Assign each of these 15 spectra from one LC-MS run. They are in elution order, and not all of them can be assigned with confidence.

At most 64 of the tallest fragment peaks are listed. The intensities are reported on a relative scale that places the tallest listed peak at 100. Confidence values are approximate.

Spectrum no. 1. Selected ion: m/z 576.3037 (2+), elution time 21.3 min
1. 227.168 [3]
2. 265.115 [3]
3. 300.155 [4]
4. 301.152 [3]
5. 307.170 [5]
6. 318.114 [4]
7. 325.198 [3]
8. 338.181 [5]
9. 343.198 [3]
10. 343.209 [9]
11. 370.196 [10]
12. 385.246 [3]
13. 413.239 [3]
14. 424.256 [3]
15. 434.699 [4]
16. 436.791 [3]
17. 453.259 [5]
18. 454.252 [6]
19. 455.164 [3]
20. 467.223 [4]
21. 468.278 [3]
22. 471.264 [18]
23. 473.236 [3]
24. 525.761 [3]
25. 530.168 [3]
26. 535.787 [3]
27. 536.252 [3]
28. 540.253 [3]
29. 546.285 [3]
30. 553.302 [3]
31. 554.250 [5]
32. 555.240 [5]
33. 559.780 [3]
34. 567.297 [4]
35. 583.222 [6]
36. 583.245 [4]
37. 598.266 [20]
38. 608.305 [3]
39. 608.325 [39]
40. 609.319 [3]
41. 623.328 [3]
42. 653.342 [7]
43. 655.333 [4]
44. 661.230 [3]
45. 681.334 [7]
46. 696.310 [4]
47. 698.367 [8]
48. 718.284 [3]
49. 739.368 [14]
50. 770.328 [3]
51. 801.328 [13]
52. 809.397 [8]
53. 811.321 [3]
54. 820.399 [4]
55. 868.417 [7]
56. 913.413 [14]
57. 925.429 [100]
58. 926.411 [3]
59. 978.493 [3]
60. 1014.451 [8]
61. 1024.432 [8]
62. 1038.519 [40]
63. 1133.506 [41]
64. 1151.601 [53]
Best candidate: LLGEMHQPAR - firm
Peak identities:
300.155,int(LGE)
318.114,int(GEM)
325.198,y3-H2O
343.209,y3
385.246,a4
413.239,b4
453.259,y4-H2O
471.264,y4
567.297,parent-H2O(2+)
608.325,y5
653.342,a6
681.334,b6
739.368,y6
809.397,b7
868.417,y7
925.429,y8
1038.519,y9
1151.601,parent

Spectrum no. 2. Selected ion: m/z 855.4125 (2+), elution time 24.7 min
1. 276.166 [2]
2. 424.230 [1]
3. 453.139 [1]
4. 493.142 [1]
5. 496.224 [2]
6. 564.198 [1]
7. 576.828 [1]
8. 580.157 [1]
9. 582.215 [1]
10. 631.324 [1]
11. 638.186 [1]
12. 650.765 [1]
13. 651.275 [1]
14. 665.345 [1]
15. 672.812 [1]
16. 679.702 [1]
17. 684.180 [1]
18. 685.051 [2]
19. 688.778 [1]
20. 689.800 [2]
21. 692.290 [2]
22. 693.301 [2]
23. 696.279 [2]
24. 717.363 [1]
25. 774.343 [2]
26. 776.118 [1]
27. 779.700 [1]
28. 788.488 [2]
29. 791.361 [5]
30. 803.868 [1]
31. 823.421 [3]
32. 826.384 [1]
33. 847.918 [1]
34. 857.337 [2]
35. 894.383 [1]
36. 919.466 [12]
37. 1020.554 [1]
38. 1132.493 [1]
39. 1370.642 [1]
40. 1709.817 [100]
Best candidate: FEGDDKVPASQLM(+15.99)TR - good
Peak identities:
276.166,y2
564.198,b5
631.324,y11(2+)
692.290,b6
717.363,y13(2+)
774.343,b7-NH3
791.361,b7
919.466,y8
1709.817,parent

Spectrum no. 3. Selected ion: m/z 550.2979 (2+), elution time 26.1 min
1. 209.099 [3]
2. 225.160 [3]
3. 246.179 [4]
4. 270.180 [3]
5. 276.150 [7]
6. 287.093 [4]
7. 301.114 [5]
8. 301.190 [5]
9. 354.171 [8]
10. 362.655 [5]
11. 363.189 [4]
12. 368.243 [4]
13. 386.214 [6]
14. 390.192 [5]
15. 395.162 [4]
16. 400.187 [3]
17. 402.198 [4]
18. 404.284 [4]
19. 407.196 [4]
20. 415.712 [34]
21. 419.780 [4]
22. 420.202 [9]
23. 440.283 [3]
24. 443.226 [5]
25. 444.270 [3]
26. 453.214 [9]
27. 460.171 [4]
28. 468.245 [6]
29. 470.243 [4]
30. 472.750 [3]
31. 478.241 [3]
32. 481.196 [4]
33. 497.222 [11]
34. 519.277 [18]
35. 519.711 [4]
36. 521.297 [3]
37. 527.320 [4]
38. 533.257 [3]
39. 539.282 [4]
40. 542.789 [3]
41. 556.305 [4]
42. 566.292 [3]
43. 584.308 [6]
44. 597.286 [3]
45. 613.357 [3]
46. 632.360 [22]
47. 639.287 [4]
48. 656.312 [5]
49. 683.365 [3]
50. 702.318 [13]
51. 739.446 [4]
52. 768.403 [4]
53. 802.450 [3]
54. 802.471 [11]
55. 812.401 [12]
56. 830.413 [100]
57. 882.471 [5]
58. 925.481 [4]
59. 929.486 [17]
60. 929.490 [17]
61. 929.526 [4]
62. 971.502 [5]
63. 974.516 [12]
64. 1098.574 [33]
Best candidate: GIVPDREWK - fair
Peak identities:
270.180,b3
407.196,y6-NH3(2+)
415.712,y6(2+)
468.245,b8-H2O(2+)
812.401,y6-H2O
830.413,y6
929.486,y7

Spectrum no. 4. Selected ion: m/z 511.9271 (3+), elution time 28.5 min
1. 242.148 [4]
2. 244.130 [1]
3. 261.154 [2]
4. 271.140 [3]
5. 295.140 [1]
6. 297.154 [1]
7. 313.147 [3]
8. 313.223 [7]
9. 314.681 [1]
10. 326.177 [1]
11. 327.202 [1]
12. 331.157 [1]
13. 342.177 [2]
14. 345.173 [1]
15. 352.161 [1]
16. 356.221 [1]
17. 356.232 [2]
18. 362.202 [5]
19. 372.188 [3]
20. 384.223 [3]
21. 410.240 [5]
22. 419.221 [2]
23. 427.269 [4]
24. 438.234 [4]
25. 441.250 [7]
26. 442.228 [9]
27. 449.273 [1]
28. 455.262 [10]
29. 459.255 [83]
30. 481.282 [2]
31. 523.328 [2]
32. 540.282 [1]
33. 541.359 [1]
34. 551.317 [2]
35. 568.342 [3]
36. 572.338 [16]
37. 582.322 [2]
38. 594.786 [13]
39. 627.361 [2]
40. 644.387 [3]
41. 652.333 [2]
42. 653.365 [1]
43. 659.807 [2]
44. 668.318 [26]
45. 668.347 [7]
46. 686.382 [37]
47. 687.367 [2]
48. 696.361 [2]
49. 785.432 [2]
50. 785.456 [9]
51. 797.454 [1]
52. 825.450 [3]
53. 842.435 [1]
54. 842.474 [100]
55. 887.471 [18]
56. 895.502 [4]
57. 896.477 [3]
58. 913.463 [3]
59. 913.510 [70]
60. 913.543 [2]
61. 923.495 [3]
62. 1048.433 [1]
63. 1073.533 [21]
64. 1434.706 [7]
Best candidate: VVFDADGADREALR - good
Peak identities:
594.786,y11(2+)
627.361,y5-NH3
644.387,y5
659.807,y12-NH3(2+)
668.318,y12(2+)
887.471,y8
1073.533,y10
1434.706,y13

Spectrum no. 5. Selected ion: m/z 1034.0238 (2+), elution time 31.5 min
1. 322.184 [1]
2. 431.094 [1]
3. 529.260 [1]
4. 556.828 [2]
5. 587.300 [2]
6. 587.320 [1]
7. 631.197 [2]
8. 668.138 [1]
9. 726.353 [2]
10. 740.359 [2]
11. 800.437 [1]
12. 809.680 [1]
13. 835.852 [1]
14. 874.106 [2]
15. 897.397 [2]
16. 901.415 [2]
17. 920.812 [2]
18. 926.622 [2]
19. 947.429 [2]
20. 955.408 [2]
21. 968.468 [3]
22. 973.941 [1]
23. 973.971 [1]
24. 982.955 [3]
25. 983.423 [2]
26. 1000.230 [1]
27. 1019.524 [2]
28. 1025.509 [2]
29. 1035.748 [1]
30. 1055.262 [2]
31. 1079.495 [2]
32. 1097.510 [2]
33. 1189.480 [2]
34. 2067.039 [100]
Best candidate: VKDEGPNEVEGLTIQADPR - good
Peak identities:
529.260,b5
740.359,b7
800.437,y7
968.468,b9
1025.509,parent-NH3(2+)
1079.495,b10-H2O
1097.510,b10
2067.039,parent

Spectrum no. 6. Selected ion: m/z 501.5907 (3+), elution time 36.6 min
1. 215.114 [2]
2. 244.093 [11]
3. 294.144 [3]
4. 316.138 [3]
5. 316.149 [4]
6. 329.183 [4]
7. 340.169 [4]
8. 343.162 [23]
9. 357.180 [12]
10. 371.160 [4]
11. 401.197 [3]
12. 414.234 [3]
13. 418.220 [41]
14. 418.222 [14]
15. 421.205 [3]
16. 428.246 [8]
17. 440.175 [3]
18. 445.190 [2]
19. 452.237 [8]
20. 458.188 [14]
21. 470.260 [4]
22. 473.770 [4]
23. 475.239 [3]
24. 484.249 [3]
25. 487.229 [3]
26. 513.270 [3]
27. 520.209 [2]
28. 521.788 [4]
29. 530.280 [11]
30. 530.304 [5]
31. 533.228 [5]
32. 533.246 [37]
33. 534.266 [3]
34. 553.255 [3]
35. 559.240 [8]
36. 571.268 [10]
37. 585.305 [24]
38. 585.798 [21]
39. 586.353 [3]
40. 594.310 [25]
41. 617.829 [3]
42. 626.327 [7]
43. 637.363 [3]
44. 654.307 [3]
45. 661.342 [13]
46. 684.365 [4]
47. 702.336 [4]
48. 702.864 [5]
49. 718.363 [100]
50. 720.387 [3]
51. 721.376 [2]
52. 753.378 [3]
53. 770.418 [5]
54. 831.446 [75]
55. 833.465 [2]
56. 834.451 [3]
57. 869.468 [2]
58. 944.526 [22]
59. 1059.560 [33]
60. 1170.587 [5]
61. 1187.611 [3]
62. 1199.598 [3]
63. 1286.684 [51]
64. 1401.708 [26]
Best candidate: TDVQDIIGKDWGR - firm
Peak identities:
215.114,y2-NH3
244.093,int(QD)
316.149,b3
343.162,int(DVQ)
401.197,y3-NH3
414.234,int(IGKD)
418.220,y3
458.188,int(DVQD)
470.260,int(QDII)
487.229,int(GKDW)
530.280,y9(2+)
533.246,y4
534.266,b10-H2O(2+)
559.240,b5
585.305,y10-H2O(2+)
585.798,y10-NH3(2+)
594.310,y10(2+)
654.307,b6-H2O
661.342,y5
718.363,y6
831.446,y7
944.526,y8
1059.560,y9
1170.587,y10-NH3
1187.611,y10
1286.684,y11
1401.708,y12

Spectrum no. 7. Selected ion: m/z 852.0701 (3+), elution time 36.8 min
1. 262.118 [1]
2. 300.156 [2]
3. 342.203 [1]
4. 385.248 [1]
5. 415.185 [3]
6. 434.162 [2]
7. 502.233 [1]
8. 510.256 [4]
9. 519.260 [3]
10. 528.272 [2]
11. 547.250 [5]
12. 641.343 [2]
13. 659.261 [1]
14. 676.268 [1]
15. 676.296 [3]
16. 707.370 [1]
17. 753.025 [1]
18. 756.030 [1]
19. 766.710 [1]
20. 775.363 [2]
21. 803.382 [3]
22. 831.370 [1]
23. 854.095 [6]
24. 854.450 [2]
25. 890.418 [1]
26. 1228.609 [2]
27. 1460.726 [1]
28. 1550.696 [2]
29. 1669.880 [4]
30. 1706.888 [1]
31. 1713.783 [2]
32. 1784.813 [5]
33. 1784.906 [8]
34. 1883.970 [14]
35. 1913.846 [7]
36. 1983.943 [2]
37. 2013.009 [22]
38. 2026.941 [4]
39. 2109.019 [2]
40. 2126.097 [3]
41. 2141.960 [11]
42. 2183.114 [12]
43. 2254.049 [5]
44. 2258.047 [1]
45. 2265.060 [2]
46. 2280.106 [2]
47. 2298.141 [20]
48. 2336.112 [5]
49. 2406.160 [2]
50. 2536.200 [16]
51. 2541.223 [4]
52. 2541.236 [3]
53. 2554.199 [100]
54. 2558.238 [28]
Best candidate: EGILDLEAYNRPGSHADAAFHAAE - good
Peak identities:
300.156,b3
510.256,b5-H2O
528.272,b5
641.343,b6
831.370,y8
1550.696,y15
1713.783,y16
1784.813,y17
1913.846,y18
2026.941,y19
2141.960,y20
2265.060,b21
2336.112,b22
2554.199,parent

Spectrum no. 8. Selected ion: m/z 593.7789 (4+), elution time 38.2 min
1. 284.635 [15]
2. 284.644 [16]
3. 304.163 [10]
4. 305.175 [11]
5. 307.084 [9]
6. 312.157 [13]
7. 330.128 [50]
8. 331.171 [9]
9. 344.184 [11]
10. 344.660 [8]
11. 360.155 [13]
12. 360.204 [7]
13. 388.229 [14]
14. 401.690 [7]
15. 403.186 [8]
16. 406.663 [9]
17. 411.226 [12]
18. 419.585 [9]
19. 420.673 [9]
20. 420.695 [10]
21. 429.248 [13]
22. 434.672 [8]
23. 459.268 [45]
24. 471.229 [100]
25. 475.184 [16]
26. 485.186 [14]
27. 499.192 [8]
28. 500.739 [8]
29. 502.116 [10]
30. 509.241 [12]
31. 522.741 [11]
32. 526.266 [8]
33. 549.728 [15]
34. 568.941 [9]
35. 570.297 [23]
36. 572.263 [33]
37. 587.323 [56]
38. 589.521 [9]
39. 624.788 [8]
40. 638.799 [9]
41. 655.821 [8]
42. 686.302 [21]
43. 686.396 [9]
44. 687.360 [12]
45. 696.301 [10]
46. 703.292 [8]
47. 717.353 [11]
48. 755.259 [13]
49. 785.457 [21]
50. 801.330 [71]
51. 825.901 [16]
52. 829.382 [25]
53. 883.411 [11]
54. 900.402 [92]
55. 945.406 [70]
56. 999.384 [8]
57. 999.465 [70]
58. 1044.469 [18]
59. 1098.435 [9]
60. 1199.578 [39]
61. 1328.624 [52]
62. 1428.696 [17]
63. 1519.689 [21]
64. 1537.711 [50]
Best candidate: GREQPFDDVETVVVDNMHER - firm
Peak identities:
284.644,b5(2+)
304.163,y2
330.128,int(DDV)
360.155,int(PFD)
471.229,b4
475.184,int(PFDD)
522.741,b9(2+)
572.263,y4
589.521,parent-NH3(4+)
655.821,y11-H2O(2+)
686.302,y5
703.292,int(PFDDVE)
801.330,y6
829.382,y14(2+)
900.402,y7
945.406,b8
999.465,y8
1044.469,b9
1199.578,y10
1328.624,y11

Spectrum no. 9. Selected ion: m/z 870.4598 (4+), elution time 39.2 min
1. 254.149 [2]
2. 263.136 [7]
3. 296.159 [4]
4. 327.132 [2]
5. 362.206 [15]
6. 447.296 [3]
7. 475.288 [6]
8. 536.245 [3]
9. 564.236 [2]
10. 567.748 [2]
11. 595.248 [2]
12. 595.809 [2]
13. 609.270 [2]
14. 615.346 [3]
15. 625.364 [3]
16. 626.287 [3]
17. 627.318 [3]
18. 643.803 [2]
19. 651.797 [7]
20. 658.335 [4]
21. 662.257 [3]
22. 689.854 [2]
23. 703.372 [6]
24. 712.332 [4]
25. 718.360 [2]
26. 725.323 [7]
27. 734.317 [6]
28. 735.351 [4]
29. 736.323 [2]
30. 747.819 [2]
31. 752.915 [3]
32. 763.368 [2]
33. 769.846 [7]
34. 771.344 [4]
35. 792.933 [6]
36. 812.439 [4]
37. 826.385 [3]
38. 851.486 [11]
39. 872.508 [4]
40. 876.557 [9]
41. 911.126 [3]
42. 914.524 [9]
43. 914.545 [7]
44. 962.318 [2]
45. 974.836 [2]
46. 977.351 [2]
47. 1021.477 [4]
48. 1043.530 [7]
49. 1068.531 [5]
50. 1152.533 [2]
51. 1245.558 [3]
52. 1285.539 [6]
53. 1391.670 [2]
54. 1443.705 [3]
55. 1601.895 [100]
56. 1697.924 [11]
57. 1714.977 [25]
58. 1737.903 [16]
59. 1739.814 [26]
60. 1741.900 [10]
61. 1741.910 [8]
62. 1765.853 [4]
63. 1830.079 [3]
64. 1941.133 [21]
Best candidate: YVVISC(+57.02)GNQETSEALLIPAANPTAKPVVFHPR - good
Peak identities:
263.136,b2
362.206,b3
447.296,a4
475.288,b4
752.915,y14(2+)
792.933,y15-NH3(2+)
851.486,y7
914.524,y17(2+)
1021.477,b9
1601.895,y15
1697.924,y16-NH3
1714.977,y16
1941.133,y18

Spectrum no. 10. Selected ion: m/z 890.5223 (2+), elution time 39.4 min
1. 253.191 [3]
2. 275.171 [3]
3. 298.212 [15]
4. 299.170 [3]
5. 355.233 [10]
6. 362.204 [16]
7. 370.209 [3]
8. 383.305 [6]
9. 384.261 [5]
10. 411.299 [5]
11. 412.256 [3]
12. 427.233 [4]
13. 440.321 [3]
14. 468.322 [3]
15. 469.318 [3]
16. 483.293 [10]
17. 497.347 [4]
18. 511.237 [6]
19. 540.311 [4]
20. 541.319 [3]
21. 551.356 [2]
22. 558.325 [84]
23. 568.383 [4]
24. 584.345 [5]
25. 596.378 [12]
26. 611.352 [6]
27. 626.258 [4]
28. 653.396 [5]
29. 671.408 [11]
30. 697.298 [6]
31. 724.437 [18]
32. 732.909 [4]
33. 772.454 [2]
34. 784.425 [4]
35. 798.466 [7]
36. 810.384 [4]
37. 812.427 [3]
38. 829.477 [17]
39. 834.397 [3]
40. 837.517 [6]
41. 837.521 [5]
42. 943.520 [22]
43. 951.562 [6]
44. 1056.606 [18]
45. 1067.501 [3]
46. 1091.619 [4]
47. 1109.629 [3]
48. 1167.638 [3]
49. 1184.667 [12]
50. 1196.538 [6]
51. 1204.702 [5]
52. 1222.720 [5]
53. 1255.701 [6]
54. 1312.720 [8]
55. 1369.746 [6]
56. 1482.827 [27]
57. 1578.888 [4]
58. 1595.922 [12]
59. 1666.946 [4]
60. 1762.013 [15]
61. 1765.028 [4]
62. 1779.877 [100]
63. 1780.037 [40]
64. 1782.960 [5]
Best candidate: IAIIGGAQLNGTIPVSGAK - firm
Peak identities:
275.171,y3
298.212,b3
299.170,int(IGGA)
355.233,int(AIIG)
362.204,y4
370.209,int(GAQL)
383.305,a4
411.299,b4
427.233,int(AQLN)
440.321,a5
468.322,b5
540.311,y6-H2O
558.325,y6
568.383,a7
596.378,b7
653.396,y7-H2O
671.408,y7
724.437,b8
732.909,y16-H2O(2+)
772.454,y8
798.466,y17(2+)
829.477,y9
837.521,b9
943.520,y10
951.562,b10
1056.606,y11
1091.619,b12-H2O
1109.629,b12
1167.638,y12-NH3
1184.667,y12
1204.702,b13-H2O
1222.720,b13
1255.701,y13
1312.720,y14
1369.746,y15
1482.827,y16
1578.888,y17-NH3
1595.922,y17
1666.946,y18
1780.037,parent
Probable co-eluting peptide: LKDQVEAWLADC(+57.02)GFK (2+), giving y4 511.237, b5 584.345, y5 626.258, y6 697.298, b7 784.425, y7 810.384, y9 1067.501, y10 1196.538

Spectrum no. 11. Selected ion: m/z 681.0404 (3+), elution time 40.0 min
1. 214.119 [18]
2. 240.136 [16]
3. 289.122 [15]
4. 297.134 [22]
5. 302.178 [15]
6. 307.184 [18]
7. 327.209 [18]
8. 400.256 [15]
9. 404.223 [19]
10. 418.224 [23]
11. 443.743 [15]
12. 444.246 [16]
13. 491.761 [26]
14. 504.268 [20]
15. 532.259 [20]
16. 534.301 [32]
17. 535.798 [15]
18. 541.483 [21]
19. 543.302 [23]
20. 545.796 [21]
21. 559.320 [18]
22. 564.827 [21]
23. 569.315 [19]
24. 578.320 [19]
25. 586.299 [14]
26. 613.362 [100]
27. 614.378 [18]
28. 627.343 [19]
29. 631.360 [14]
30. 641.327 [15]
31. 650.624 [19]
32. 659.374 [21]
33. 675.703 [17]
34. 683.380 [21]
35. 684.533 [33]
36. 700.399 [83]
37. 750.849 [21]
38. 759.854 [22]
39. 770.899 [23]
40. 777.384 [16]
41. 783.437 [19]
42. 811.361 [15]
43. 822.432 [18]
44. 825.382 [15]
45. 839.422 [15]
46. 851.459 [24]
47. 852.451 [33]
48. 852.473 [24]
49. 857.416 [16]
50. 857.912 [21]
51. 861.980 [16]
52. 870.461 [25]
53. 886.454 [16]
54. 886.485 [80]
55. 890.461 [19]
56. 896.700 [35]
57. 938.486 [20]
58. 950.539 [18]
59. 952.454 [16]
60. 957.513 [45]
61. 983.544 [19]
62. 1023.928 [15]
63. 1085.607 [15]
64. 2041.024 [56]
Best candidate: AKADQLGVSITAWSPLAQGK - good
Peak identities:
307.184,y6(2+)
443.743,y8(2+)
444.246,y8(2+) M+1
569.315,b12-H2O(2+)
578.320,b12(2+)
613.362,y6
627.343,b6
683.380,y7-NH3
700.399,y7
783.437,b8
852.451,b9-H2O
870.461,b9
886.485,y8
957.513,y9
983.544,b10

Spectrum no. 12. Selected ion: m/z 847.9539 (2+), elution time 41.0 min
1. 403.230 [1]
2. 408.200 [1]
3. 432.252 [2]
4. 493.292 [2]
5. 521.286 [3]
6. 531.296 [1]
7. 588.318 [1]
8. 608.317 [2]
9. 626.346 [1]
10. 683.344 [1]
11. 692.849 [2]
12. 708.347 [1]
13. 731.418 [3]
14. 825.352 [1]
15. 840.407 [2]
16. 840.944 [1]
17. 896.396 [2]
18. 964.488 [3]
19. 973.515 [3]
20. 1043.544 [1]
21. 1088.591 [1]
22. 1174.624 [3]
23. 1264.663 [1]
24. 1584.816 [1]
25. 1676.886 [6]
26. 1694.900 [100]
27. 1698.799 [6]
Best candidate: HGVNISQLDWIGSIR - good
Peak identities:
408.200,b4
493.292,a5
521.286,b5
608.317,b6
731.418,y6
964.488,b9
1174.624,y10
1694.900,parent

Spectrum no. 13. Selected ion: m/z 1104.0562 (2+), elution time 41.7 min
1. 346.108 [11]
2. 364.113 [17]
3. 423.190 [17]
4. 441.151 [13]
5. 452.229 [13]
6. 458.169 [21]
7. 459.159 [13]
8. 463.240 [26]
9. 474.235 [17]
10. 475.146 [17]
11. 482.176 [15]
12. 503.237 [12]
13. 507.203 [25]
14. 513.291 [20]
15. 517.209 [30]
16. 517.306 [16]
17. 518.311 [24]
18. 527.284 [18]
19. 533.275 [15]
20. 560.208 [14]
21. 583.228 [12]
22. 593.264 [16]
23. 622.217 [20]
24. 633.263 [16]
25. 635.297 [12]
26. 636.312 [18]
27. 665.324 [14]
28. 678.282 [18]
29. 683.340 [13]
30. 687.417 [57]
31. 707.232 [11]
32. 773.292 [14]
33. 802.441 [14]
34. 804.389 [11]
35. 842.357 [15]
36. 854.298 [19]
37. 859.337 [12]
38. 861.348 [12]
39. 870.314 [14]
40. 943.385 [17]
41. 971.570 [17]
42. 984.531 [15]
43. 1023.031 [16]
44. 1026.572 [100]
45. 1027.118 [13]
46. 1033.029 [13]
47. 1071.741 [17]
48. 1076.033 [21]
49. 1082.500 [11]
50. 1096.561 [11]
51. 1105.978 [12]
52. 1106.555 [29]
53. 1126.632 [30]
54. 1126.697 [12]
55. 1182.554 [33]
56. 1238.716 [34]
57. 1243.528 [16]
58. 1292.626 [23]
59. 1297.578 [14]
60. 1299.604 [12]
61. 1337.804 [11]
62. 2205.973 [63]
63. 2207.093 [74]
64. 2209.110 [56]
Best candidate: ESM(+15.99)EYDVVIVGGGPAGLSAAIR - good
Peak identities:
346.108,b3-H2O
364.113,b3
475.146,b4-H2O
507.203,int(EYDV)
517.306,y5
687.417,y7
870.314,b7
1026.572,y12
1238.716,y14
1337.804,y15
2207.093,parent

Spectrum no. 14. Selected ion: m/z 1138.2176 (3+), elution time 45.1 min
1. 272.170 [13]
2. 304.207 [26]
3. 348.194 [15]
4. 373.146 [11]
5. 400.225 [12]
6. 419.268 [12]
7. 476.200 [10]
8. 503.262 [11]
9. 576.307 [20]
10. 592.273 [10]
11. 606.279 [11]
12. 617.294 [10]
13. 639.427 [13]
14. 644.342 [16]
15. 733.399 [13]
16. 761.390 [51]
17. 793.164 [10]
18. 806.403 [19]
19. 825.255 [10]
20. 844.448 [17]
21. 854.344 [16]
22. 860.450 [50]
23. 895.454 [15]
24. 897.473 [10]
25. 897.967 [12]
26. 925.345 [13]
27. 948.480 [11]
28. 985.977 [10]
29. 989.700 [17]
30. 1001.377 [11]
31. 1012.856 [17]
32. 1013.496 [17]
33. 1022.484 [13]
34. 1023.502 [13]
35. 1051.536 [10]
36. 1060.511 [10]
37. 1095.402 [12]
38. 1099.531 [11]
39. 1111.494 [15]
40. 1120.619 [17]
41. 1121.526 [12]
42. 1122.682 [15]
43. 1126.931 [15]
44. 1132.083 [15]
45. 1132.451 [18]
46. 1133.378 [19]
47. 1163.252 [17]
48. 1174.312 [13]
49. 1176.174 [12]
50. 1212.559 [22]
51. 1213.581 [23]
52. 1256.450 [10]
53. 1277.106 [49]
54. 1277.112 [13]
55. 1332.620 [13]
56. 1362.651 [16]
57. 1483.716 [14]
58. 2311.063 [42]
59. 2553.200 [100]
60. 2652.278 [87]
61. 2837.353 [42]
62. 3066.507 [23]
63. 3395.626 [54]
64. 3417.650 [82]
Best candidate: AYLVENAVELDDDAMEAYLGGEEPSIETIKK - good
Peak identities:
348.194,b3
576.307,b5
644.342,y12(2+)
761.390,b7
860.450,b8
1212.559,y22(2+)
1277.106,y23(2+)
1332.620,b12
1483.716,y27(2+)
2311.063,y21
2553.200,y23
2652.278,y24
2837.353,y26

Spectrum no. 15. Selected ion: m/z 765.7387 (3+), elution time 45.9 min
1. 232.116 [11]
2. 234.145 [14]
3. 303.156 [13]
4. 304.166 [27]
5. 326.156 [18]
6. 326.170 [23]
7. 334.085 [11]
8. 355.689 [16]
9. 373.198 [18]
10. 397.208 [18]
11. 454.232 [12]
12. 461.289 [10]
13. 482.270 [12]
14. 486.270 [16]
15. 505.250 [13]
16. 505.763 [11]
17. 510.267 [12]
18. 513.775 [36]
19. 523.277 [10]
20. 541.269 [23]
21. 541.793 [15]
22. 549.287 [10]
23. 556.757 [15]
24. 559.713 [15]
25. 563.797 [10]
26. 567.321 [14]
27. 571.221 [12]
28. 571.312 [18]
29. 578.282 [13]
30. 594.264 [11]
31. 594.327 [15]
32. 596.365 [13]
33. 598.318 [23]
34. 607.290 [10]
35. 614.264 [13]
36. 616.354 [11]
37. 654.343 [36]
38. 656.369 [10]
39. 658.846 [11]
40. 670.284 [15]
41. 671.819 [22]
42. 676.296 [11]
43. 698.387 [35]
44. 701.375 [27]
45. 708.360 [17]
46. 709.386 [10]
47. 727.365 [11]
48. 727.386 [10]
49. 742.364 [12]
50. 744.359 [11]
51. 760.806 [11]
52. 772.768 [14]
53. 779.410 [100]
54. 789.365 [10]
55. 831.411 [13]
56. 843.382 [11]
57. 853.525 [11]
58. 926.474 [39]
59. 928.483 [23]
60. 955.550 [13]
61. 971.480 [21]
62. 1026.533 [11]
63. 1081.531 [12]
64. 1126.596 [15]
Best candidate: LGLVWEASDVVTVFANAATGFK - good
Peak identities:
563.797,y11(2+)
594.327,y6
654.343,y13-NH3(2+)
698.387,b6
708.360,y7
779.410,y8
926.474,y9
971.480,b9
1126.596,y11

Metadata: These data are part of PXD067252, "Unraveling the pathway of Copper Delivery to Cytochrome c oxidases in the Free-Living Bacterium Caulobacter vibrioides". Material from Caulobacter vibrioides NA1000 was analysed. The sample: strain: NA1000; material: whole cells. Peptides were generated by digestion with trypsin. Data acquired on timsTOF Pro.